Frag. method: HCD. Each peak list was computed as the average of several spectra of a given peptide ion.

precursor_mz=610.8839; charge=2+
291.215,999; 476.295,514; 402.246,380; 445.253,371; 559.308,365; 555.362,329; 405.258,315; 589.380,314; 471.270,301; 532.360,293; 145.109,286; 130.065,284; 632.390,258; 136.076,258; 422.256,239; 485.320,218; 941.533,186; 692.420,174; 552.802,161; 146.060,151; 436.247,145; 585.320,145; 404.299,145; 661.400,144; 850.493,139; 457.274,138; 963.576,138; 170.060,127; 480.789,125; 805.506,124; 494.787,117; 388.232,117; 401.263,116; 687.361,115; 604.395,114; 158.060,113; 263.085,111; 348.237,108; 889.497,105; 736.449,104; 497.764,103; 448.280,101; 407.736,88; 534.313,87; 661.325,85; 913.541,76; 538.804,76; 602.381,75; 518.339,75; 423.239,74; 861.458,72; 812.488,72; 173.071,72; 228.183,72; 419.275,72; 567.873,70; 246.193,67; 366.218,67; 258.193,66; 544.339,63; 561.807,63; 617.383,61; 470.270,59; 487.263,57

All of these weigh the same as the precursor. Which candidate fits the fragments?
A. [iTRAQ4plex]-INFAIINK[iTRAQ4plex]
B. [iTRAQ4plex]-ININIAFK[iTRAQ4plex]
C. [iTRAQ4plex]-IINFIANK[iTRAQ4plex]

C, i.e. [iTRAQ4plex]-IINFIANK[iTRAQ4plex]. Compare the matched b and y ions: 5 for A, 5 for B and 10 for C.

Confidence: very high, 99%
Fragment annotation: {"y1": 291.215, "y2": 405.258, "y3": 476.295, "y4": 589.380, "y5": 736.449, "y6": 850.493, "y7": 963.576, "b1": 258.193, "b3": 485.320, "b4": 632.390, "y2-NH3": 388.232, "a4": 604.395, "cleaved tag": 145.109}